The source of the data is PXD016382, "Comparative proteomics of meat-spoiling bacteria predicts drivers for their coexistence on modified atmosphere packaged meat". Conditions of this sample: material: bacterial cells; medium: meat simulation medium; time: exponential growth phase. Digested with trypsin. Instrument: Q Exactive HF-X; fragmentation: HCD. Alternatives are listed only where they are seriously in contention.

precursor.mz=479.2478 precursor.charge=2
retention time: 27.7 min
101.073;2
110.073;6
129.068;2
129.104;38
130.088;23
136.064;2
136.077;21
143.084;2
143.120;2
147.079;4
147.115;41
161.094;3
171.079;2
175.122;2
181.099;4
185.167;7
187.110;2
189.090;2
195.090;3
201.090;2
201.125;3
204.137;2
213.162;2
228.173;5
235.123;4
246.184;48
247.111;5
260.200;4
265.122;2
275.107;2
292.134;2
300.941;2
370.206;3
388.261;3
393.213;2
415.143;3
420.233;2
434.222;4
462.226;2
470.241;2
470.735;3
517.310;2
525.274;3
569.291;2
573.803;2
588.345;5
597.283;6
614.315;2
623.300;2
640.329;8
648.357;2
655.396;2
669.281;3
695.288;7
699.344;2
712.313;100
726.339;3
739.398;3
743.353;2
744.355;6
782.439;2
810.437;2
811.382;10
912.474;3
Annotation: 712.31 = b6 | 246.18 = y2 | 147.12 = y1 | 129.10 = y1-H2O | 130.09 = y1-NH3 | 136.08 = imm. Y | 811.38 = b7 | 695.29 = b6-NH3 | 597.28 = b5 | 228.17 = y2-H2O | 434.22 = b4 | 470.74 = p-NH3 2+ | 569.29 = a5 | 470.24 = p-H2O 2+
Ranking: {"RGYGYDVK": 0.99}
Elemental formula: C43H64N12O13; Mass error: +9.9 ppm; Cleavages seen: 4 of 7; Neutral mass: 956.481 Da; Order not fixed by the main ion series: R1-G4